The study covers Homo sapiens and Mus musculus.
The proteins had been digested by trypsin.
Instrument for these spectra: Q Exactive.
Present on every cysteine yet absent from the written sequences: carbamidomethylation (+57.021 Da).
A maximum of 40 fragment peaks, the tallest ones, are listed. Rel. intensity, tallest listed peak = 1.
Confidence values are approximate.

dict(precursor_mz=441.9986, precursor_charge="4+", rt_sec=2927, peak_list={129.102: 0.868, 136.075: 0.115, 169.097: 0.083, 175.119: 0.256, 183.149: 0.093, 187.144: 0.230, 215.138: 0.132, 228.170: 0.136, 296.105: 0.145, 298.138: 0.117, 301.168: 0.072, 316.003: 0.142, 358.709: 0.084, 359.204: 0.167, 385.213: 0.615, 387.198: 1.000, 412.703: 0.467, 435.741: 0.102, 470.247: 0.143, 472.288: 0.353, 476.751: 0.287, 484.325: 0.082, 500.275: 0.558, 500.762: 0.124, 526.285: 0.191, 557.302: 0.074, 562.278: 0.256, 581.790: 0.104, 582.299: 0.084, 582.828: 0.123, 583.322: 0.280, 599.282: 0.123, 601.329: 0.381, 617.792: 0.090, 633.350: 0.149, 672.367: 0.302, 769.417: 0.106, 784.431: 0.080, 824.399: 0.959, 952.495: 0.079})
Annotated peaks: 387.198: b3; 824.399: y7; 412.703: y7++; 601.329: b5; 476.751: y8++; 583.322: b5-H2O; 175.119: y1; 187.144: int(IT-CO); 526.285: y9++; 359.204: a3; 633.350: y11++; 470.247: y4; 228.170: int(VK); 215.138: int(IT); 582.828: y10++; 599.282: y5; 952.495: y8; 301.168: b5++
Candidate peptides:
#1 RTEITIVKPQESAHR: very strong
Modified residues: none
Neutral mass: 1763.965 Da
Residues whose order the peaks leave open: R1-E3, P9-Q10, S12-H14